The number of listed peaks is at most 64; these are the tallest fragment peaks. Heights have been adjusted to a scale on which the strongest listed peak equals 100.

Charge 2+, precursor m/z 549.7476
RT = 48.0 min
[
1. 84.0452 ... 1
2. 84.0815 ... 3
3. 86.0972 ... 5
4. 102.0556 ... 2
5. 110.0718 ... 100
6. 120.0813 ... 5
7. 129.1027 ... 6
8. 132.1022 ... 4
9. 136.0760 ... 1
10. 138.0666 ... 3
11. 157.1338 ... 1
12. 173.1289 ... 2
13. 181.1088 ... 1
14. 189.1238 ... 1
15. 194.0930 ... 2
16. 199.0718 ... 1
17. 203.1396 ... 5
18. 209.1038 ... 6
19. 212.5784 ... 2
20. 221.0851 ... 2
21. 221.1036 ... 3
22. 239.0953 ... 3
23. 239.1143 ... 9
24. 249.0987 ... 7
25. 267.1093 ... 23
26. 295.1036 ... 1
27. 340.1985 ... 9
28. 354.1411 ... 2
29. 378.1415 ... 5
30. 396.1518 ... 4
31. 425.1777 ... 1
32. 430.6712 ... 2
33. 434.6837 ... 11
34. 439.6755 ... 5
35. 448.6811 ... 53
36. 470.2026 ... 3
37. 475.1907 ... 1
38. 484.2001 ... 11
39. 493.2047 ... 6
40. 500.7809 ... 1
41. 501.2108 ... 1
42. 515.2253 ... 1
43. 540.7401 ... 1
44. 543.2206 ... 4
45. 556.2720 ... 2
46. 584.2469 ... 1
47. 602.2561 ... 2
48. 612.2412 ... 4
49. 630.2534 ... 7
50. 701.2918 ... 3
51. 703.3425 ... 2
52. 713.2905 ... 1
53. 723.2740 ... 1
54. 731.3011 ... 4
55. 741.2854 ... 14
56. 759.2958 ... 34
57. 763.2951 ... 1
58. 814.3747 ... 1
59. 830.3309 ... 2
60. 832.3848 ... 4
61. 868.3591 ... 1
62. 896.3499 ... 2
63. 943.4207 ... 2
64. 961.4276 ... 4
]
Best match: HEEFSEHAL
Confidence in the match: near certain, 99%
PTMs: none
Chemical formula: C48H67N13O17
Monoisotopic mass: 1097.4778 Da
Error: +2.6 ppm
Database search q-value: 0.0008
Source protein: Exosome complex exonuclease RRP44 (DIS3, Q9Y2L1)
Observed mass: 1097.481 Da
Identified fragments:
[
1. 84.0452 ... 1 <immonium E-H2O>
2. 84.0815 ... 3 <n/a>
3. 86.0972 ... 5 <immonium L/I>
4. 102.0556 ... 2 <immonium E>
5. 110.0718 ... 100 <immonium H>
6. 120.0813 ... 5 <immonium F>
7. 129.1027 ... 6 <n/a>
8. 132.1022 ... 4 <y1>
9. 136.0760 ... 1 <n/a>
10. 138.0666 ... 3 <n/a>
11. 157.1338 ... 1 <n/a>
12. 173.1289 ... 2 <n/a>
13. 181.1088 ... 1 <internal HA-CO>
14. 189.1238 ... 1 <n/a>
15. 194.0930 ... 2 <n/a>
16. 199.0718 ... 1 <n/a>
17. 203.1396 ... 5 <y2>
18. 209.1038 ... 6 <internal HA>
19. 212.5784 ... 2 <n/a>
20. 221.0851 ... 2 <n/a>
21. 221.1036 ... 3 <n/a>
22. 239.0953 ... 3 <n/a>
23. 239.1143 ... 9 <a2>
24. 249.0987 ... 7 <b2-H2O>
25. 267.1093 ... 23 <b2>
26. 295.1036 ... 1 <n/a>
27. 340.1985 ... 9 <y3>
28. 354.1411 ... 2 <internal SEH>
29. 378.1415 ... 5 <b3-H2O>
30. 396.1518 ... 4 <b3>
31. 425.1777 ... 1 <internal SEHA>
32. 430.6712 ... 2 <n/a>
33. 434.6837 ... 11 <n/a>
34. 439.6755 ... 5 <b7-H2O^2+>
35. 448.6811 ... 53 <b7^2+>
36. 470.2026 ... 3 <n/a>
37. 475.1907 ... 1 <b8-H2O^2+>
38. 484.2001 ... 11 <b8^2+>
39. 493.2047 ... 6 <n/a>
40. 500.7809 ... 1 <n/a>
41. 501.2108 ... 1 <internal FSEH>
42. 515.2253 ... 1 <a4>
43. 540.7401 ... 1 <prec-H2O^2+>
44. 543.2206 ... 4 <b4>
45. 556.2720 ... 2 <y5>
46. 584.2469 ... 1 <n/a>
47. 602.2561 ... 2 <a5>
48. 612.2412 ... 4 <b5-H2O>
49. 630.2534 ... 7 <b5>
50. 701.2918 ... 3 <n/a>
51. 703.3425 ... 2 <y6>
52. 713.2905 ... 1 <n/a>
53. 723.2740 ... 1 <n/a>
54. 731.3011 ... 4 <a6>
55. 741.2854 ... 14 <b6-H2O>
56. 759.2958 ... 34 <b6>
57. 763.2951 ... 1 <n/a>
58. 814.3747 ... 1 <y7-H2O>
59. 830.3309 ... 2 <n/a>
60. 832.3848 ... 4 <y7>
61. 868.3591 ... 1 <a7>
62. 896.3499 ... 2 <b7>
63. 943.4207 ... 2 <y8-H2O>
64. 961.4276 ... 4 <y8>
]

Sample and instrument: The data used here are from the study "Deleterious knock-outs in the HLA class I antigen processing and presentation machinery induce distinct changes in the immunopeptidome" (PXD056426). The sample was prepared from Homo sapiens. Experimental condition: strain: HAP1; material: cultured cells; extract: HLA class I immunopeptides (W6/32 immunoprecipitation). No protease step here; the peptides were measured undigested. MS2 spectra: HCD, acquired on Q Exactive HF.